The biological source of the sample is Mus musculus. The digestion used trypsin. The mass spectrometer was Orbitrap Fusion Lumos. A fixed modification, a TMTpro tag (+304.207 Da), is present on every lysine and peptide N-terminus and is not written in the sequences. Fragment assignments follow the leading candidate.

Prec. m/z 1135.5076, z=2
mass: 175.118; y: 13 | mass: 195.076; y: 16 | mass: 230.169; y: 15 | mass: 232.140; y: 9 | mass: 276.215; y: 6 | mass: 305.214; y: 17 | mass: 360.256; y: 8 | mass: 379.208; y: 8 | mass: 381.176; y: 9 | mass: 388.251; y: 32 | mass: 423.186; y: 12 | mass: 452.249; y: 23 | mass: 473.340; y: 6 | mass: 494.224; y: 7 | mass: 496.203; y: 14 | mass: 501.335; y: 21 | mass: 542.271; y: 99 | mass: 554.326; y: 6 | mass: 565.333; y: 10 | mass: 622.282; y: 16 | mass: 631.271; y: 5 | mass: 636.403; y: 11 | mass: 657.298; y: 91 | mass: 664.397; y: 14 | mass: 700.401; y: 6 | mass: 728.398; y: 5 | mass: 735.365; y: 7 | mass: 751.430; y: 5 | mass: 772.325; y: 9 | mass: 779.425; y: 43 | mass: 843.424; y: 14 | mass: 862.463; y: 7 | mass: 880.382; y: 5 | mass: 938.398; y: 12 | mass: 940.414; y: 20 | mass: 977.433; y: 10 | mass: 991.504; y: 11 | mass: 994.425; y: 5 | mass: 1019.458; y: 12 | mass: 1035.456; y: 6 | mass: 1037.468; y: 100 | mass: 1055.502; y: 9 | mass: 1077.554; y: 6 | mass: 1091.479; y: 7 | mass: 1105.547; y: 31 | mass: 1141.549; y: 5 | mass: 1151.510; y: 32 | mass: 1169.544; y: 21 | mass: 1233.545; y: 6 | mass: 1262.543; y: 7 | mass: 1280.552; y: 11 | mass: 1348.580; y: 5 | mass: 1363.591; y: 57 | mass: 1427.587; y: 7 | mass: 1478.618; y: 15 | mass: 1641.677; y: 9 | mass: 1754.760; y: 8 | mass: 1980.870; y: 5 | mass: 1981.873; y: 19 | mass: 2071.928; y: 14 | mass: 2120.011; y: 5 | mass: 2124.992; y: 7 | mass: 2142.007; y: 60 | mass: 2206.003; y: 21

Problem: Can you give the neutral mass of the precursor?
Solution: With 1.00728 as the proton mass, (m/z − 1.00728) × 2 = 2269.001 Da.

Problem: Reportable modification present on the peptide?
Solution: Yes, it has oxidation on M1 and oxidation on M5.

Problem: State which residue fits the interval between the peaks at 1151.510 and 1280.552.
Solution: The residue mass of glutamate (E) is 129.043, which matches the gap of 129.042.

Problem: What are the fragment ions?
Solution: y1 +R = 175.118 | y2 +G = 232.140 | y3 +F = 379.208 | y4 +Y = 542.271 | y5 +D = 657.298 | y6 +D = 772.325 | y8 +PA = 940.414 | y9 +P = 1037.468 | y10 +N = 1151.510 | y11 +E = 1280.552 | y12 +M[Oxidation] = 1427.587 | b1 +M[Oxidation] = 452.249 | b2 +L = 565.333 | b3 +Y = 728.398 | b4 +D = 843.424 | b7 +M[Oxidation]EN = 1233.545 | y9-H2O = 1019.458 | y11-H2O = 1262.543 | y12-CH4SO = 1363.591 | y13-CH4SO = 1478.618 | y14-CH4SO = 1641.677 | y15-CH4SO = 1754.760 | b2-CH4SO = 501.335 | b3-CH4SO = 664.397 | b4-CH4SO = 779.425 | b6-CH4SO = 1055.502 | b7-CH4SO = 1169.544 | a3 = 700.401 | int. PPAD = 381.176 | int. PPADD = 496.203 | whole tag = 305.214

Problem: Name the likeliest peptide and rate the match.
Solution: M[Oxidation]LYDM[Oxidation]ENPPADDYFGR
Confidence: very strong, 99%

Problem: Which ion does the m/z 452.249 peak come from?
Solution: Assignment for m/z 452.249: b1, i.e. the first residue (M), charge 1+.

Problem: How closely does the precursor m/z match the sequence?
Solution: The mass error is +0.6 ppm, as the calculated m/z is 1135.5069.